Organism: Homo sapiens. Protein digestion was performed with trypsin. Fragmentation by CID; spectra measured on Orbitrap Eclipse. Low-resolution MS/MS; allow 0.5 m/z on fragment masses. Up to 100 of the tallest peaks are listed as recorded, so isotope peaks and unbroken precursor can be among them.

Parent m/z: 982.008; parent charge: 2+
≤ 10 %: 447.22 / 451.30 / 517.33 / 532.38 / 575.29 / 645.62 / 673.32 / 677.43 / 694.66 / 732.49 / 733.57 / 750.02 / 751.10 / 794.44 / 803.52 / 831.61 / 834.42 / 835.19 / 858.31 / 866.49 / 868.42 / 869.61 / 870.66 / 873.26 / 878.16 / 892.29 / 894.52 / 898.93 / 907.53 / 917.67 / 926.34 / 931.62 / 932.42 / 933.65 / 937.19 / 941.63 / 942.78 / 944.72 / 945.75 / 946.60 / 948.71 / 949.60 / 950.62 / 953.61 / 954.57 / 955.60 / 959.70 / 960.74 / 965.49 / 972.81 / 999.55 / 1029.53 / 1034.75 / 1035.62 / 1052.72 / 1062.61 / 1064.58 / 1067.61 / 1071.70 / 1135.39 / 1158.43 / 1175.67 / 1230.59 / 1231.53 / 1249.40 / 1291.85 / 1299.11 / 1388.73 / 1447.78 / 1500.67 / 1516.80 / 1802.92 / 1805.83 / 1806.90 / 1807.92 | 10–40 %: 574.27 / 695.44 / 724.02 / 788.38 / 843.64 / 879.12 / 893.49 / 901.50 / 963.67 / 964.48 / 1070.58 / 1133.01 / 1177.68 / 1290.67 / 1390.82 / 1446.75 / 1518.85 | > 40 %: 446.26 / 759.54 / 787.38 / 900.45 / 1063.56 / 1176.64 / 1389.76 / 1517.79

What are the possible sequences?
- [TMTpro]-TNC[Carbamidomethyl]NVAVINVGAPAAGM, probability 99%

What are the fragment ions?
y5 at 446.26; y5 isotope at 447.22; y6 at 517.33; y7 at 574.27; y7 isotope at 575.29; y8 at 673.32; y9 at 787.38; y9 isotope at 788.38; b4 at 794.44; b5 at 893.49; b5 isotope at 894.52; y10 at 900.45; y10 isotope at 901.50; b6-H2O at 946.60; b6 at 964.48; b6 isotope at 965.49; y11 at 999.55; a7 at 1035.62; b7 at 1063.56; b7 isotope at 1064.58; y12 at 1070.58; y12 isotope at 1071.70; b8 at 1176.64; b8 isotope at 1177.68; b9 at 1290.67; b9 isotope at 1291.85; b10 at 1389.76; b10 isotope at 1390.82; b11 at 1446.75; b11 isotope at 1447.78; b12 at 1517.79; b12 isotope at 1518.85

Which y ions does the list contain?
y5, y6, y7, y8, y9, y10, y11 and y12.

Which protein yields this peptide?
ATP-dependent 6-phosphofructokinase, platelet type (PFKP, Q01813), residues 409 to 425.